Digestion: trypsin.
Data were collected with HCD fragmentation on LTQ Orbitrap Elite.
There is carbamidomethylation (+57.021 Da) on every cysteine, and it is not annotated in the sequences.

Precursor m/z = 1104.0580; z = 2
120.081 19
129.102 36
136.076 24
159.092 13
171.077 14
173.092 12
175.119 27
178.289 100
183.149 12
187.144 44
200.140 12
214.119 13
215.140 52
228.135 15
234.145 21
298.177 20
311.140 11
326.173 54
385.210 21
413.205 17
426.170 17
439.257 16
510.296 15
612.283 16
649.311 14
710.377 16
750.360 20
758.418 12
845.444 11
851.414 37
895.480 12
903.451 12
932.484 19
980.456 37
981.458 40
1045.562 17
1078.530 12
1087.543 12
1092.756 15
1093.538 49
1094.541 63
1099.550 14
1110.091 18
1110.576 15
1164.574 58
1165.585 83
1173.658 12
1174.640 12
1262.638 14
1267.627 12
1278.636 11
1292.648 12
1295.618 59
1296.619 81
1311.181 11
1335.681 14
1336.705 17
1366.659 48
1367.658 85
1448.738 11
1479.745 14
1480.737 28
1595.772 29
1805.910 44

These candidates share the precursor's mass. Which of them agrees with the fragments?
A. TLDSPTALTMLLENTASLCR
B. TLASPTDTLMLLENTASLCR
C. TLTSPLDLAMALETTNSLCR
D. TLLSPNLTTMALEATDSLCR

Answer: C

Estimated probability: 0.99
Ion assignments: 175.12 (y1) | 649.31 (y5) | 750.36 (y6) | 851.41 (y7) | 980.46 (y8) | 1093.54 (y9) | 1164.57 (y10) | 1295.62 (y11) | 1366.66 (y12) | 1479.75 (y13) | 215.14 (b2) | 298.18 (b3-H2O) | 385.21 (b4-H2O) | 710.38 (b7-H2O) | 187.14 (a2) | 326.17 (int PLD) | 413.21 (int SPLD) | 439.26 (int PLDL) | 510.30 (int PLDLA) | 981.46 (y8 isotope) | 1094.54 (y9 isotope) | 1165.59 (y10 isotope) | 1296.62 (y11 isotope)